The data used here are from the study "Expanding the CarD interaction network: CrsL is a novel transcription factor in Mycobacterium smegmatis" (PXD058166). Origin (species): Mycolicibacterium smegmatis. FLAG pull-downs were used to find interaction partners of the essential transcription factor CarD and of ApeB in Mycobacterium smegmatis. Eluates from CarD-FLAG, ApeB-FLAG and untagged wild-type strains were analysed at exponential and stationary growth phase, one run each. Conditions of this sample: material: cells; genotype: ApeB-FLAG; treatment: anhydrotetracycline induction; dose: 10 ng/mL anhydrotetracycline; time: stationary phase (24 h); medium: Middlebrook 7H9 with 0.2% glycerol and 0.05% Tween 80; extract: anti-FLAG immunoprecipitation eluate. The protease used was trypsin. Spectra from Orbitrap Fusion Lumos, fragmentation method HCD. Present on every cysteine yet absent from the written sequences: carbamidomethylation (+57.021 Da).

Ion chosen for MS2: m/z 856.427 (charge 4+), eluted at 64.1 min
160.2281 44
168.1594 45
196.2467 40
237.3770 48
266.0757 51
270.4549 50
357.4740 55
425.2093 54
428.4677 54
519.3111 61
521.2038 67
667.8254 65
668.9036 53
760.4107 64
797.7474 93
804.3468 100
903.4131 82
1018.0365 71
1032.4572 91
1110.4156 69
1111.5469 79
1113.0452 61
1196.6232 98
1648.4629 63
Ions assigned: {"b4": 425.21, "y13++": 667.83, "y23+++": 797.75, "b7": 804.35, "b8": 903.41, "y19++": 1018.04, "b9": 1032.46}
Potential peptides:
1. APQQTDYVEPGTTVELLFVAANDSTEGSNKLK | 60%
Measured neutral mass: 3421.679 Da